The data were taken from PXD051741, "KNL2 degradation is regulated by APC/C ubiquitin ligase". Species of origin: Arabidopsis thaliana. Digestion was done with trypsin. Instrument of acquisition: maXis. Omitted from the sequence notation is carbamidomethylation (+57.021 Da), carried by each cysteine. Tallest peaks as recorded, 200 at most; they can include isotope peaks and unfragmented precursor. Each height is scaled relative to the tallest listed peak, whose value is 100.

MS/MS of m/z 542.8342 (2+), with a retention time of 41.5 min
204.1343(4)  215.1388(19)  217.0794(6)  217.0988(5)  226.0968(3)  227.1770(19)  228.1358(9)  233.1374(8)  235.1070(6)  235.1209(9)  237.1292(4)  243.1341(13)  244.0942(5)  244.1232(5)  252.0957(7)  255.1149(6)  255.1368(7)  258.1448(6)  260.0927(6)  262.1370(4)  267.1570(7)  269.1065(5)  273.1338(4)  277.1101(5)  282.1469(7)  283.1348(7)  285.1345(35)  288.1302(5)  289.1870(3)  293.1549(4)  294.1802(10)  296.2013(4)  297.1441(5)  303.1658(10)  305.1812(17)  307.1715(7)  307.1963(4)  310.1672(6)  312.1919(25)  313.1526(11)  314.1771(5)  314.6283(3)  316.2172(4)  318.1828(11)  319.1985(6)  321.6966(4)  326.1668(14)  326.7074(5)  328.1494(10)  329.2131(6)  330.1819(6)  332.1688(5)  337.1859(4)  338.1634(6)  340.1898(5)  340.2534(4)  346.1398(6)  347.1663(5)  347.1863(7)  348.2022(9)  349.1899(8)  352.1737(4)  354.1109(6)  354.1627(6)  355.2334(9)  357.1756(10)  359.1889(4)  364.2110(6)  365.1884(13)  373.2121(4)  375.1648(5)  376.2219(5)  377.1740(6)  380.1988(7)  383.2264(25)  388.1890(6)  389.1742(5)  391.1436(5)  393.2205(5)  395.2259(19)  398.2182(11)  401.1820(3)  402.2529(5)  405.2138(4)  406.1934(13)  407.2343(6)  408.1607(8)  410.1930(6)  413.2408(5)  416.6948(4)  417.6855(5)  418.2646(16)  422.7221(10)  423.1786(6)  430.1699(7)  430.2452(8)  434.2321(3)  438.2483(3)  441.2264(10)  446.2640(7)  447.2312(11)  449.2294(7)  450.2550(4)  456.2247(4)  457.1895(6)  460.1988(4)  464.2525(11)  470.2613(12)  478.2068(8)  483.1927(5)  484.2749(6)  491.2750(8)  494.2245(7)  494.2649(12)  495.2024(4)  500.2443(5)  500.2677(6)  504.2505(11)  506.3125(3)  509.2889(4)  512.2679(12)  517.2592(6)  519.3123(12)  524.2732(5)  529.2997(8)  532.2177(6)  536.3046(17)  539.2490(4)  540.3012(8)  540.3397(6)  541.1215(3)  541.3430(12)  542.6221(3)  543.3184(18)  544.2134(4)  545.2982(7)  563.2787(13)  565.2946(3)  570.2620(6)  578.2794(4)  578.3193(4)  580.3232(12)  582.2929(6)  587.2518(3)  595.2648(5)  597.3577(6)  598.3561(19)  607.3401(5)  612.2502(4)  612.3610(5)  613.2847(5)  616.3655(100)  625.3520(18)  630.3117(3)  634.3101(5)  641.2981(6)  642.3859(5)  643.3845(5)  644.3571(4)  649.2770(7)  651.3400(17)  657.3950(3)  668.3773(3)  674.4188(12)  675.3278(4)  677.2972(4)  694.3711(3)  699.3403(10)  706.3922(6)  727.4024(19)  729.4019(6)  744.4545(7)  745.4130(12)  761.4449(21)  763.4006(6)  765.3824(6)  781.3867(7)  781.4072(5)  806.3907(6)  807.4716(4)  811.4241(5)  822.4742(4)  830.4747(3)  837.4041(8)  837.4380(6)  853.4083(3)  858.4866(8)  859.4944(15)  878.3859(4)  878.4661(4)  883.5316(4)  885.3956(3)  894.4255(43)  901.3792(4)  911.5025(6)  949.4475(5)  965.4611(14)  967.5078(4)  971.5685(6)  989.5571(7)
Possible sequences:
- LILEPTLASK 0.99
Theoretical neutral mass: 1083.6540 Da; Mass error: -0.1 ppm; Residues the ladder does not order: A8-K10
Marked peaks:
m/z 227.1770: b2
m/z 305.1812: y3
m/z 418.2646: y4
m/z 519.3123: y5
m/z 598.3561: y6-H2O
m/z 616.3655: y6
m/z 727.4024: y7-H2O
m/z 745.4130: y7
m/z 858.4866: y8
m/z 971.5685: y9